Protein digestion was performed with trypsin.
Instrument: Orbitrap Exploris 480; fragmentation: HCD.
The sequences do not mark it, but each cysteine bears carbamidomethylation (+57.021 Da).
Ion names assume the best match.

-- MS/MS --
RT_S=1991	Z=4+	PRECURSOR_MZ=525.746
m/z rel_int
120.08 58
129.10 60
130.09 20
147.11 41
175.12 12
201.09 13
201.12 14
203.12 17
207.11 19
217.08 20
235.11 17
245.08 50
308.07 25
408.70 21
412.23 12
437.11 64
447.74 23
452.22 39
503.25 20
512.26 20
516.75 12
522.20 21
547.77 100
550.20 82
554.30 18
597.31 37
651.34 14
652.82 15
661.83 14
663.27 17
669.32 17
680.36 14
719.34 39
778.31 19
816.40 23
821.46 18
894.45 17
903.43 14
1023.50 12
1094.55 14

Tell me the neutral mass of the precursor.
Using (m/z − 1.00728) × 4, the mass is 2098.955 Da.

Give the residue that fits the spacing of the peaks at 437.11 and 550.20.
The difference is 113.09, which corresponds to leucine or isoleucine (L/I), residue mass 113.08.

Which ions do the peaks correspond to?
147.11: y1+
651.34: y5+
894.45: y7+
447.74: y7++
1023.50: y8+
512.26: y8++
1094.55: y9+
547.77: y9++
597.31: y10++
661.83: y11++
719.34: y12++
308.07: b2+
437.11: b3+
550.20: b4+
663.27: b5+
778.31: b6+
129.10: y1-H2O+
130.09: y1-NH3+
503.25: y8-H2O++
652.82: y11-H2O++
522.20: a4+
201.09: int AE
217.08: int DE-CO
245.08: int DE
120.08: imm F

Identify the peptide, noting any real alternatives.
CM[+15.9949]ELIDEVAEDKDNFKK (0.99)